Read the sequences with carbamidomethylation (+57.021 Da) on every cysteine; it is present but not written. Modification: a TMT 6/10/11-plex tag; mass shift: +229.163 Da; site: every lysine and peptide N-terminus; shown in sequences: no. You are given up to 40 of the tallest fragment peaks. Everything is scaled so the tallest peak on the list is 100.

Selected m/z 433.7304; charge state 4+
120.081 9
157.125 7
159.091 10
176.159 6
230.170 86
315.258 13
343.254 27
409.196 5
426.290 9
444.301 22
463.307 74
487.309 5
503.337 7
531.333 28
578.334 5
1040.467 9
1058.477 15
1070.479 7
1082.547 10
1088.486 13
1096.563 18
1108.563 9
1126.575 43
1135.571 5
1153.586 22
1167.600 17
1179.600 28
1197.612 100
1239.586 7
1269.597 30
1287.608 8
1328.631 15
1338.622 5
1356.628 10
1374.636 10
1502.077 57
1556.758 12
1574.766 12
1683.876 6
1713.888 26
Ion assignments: [(230.170, "intact tag"), (463.307, "y2"), (1269.597, "b9"), (531.333, "b3"), (343.254, "b1"), (444.301, "b2"), (1328.631, "a10"), (315.258, "a1"), (1088.486, "y7"), (1356.628, "b10"), (159.091, "imm(W)"), (426.290, "b2-H2O"), (1070.479, "y7-H2O"), (503.337, "a3"), (1338.622, "b10-H2O")]
Putative peptide: ITSIAWSQDSK and a calcium ion in place of two protons (+37.947 Da), position not fixed by the fragments
Confidence: 90%
Alternatives: none
From protein: Actin-interacting protein 1 (NEMVEDRAFT_v1g164461, A7RZB4)
Position in protein: 534-544
Taxon: Nematostella vectensis

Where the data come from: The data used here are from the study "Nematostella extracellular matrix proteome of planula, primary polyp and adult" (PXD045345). This sample is of Nematostella vectensis origin. Sample details: material: decellularized mesoglea (extracellular matrix). Protease for the digest: trypsin. Spectrometer: Q Exactive.